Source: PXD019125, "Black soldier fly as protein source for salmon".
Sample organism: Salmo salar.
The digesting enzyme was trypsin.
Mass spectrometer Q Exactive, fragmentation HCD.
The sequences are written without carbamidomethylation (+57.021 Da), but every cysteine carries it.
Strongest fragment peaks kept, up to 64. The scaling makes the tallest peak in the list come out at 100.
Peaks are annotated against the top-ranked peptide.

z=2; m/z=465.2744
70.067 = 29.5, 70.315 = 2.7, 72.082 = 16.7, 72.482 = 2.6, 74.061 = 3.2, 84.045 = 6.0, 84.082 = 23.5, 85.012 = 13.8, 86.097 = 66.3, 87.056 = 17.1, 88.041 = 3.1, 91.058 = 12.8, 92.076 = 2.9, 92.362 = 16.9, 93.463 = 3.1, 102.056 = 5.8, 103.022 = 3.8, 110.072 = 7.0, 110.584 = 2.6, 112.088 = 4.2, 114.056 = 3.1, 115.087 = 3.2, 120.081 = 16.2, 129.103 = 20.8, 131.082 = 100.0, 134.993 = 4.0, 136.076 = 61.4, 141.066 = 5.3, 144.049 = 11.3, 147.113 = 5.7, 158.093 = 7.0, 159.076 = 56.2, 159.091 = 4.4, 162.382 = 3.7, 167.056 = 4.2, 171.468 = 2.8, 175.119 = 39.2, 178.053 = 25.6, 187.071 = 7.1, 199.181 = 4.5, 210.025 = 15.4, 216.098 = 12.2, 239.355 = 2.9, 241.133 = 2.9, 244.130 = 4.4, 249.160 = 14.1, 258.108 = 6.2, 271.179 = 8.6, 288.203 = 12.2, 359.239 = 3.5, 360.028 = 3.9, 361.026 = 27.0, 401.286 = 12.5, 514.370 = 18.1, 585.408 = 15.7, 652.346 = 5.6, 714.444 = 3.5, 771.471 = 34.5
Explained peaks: a(2) at 131.08; immonium L/I at 86.10; b(2) at 159.08; y(1) at 175.12; y(7) at 771.47; y(4) at 514.37; y(5) at 585.41; y(3) at 401.29; y(2) at 288.20; b(3) at 216.10; y(2)-NH3 at 271.18; int GE at 187.07; y(1)-NH3 at 158.09; int AGE at 258.11; immonium E-H2O at 84.05; immonium E at 102.06; b(2)-H2O at 141.07; immonium R-NH3 at 112.09; y(6) at 714.44
Possible sequences:
* SAGEALLLR (prob. 95%)
Mods: none
Theoretical neutral mass: 928.5342 Da
Error: +0.1 ppm
Intensity explained: 51%
Cleavages seen: 7 of 8
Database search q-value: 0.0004
Neutral mass: 928.534 Da
Order taken from the database: S1-A2